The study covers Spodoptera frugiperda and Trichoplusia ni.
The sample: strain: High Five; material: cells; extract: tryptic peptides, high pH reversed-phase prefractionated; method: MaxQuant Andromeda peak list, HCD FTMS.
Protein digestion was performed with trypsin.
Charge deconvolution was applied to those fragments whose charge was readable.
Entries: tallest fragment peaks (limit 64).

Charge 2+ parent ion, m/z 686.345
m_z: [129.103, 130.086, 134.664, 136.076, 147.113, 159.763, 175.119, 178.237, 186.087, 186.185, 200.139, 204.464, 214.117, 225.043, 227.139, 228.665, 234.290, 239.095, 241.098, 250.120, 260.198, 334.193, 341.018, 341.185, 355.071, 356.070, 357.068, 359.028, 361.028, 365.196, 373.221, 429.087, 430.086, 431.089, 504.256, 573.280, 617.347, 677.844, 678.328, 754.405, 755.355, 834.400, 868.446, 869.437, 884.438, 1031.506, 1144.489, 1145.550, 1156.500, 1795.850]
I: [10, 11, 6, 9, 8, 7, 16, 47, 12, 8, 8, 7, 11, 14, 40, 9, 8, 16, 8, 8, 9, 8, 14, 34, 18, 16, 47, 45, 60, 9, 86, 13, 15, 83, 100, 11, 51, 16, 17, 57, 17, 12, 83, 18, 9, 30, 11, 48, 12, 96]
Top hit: (fo)-VVNYNHLMPTR
Conf.: likely
Peak annotations: imm. Y 136.08, y1 175.12, internal VN 214.12, b2 227.14, b3 341.19, internal NHL 365.20, y3 373.22, y4 504.26, y9++ 573.28, y5 617.35, parent-NH3++ 677.84, y6 754.41, b6 755.36, b7 868.45, y8 1031.51, y9 1145.55